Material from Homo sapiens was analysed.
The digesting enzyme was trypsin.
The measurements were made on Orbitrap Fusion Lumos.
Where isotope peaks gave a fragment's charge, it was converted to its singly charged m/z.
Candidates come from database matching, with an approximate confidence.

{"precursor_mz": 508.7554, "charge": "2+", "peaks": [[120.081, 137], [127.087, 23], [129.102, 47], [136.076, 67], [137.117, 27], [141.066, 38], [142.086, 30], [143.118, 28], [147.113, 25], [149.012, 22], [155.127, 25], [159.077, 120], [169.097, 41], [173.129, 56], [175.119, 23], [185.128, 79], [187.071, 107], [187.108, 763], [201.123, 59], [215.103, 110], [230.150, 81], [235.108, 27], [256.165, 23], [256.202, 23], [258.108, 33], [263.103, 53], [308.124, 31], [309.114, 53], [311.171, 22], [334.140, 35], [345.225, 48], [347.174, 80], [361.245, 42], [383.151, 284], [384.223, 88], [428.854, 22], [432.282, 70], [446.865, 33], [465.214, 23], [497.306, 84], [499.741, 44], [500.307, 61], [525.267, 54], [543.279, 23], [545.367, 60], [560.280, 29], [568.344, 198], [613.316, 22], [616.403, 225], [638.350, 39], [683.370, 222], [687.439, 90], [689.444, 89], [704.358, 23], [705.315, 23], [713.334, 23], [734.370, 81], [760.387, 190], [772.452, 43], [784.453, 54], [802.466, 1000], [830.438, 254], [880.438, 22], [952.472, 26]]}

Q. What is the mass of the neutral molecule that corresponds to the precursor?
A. The value is 1015.496 Da, the product of (m/z − 1.00728) and 2.

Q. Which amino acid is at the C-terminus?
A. R (arginine).

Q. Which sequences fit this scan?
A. GEFDALQAR(+10) [0.99]

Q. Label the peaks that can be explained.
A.
ion	m/z
y7	830.438
y6	683.370
y5	568.344
immonium F	120.081
a2	159.077
b2	187.071
y3	384.223
y4	497.306
y1	185.128
b3	334.140
y2	256.165

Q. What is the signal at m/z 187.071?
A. The identity of the m/z 187.071 peak is b2: the first 2 residues (GE), charge 1+.

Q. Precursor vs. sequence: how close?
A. m/z (calc) = 508.7554; error = 0.0 ppm.

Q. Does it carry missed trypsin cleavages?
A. None present.

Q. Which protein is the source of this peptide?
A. Endoplasmic reticulum metallopeptidase 1 (ERMP1, Q7Z2K6), residues 105 to 113.